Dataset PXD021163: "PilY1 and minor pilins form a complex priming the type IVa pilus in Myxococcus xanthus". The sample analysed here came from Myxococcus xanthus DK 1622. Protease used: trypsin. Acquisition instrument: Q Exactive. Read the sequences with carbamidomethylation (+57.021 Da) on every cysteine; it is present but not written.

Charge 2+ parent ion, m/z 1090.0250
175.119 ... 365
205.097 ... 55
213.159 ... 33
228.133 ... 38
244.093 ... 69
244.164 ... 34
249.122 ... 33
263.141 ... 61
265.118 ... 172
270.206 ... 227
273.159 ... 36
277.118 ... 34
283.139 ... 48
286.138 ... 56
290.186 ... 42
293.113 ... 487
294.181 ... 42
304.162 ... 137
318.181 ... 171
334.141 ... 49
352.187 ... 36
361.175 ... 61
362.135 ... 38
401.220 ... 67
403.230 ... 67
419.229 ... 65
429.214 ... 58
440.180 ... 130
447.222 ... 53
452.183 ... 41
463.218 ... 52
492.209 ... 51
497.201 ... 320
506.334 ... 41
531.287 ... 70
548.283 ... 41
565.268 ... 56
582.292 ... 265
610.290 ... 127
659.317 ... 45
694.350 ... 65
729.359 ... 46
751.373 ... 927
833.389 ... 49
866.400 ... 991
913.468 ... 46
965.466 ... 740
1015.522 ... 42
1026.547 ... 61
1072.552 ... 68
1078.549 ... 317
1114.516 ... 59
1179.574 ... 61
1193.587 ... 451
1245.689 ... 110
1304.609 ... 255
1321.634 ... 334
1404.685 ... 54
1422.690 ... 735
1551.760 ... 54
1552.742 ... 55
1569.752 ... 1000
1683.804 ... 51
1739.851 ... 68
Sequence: YEFGIFTQDIVDGYQVER
Confidence in the match: 0.99
Could also be: n/a
Modified residues: none
Monoisotopic mass: 2178.0269 Da
Mass error: +3.9 ppm
Explained intensity: 84%
From protein: Alpha-1,4 glucan phosphorylase (glgP, Q1D055)
Observed mass: 2178.035 Da
Order not shown by the fragments: Y1-E2
Labelled peaks: 175.12 = y1+, 205.10 = internal-FG, 213.16 = internal-IV, 228.13 = internal-QV, 244.09 = internal-QD, 249.12 = internal-FT, 265.12 = a2+, 277.12 = internal-EF, 293.11 = b2+, 304.16 = y2+, 318.18 = internal-FGI, 334.14 = internal-EFG, 403.23 = y3+, 419.23 = internal-GIFT, 440.18 = b3+, 447.22 = internal-EFGI, 492.21 = internal-FTQD, 497.20 = b4+, 531.29 = y4+, 582.29 = a5+, 610.29 = b5+, 694.35 = y5+, 751.37 = y6+, 866.40 = y7+, 965.47 = y8+, 1078.55 = y9+, 1193.59 = y10+, 1304.61 = y11-NH3+, 1321.63 = y11+, 1404.69 = y12-H2O+, 1422.69 = y12+, 1551.76 = y13-H2O+, 1552.74 = y13-NH3+, 1569.75 = y13+, 1739.85 = y15+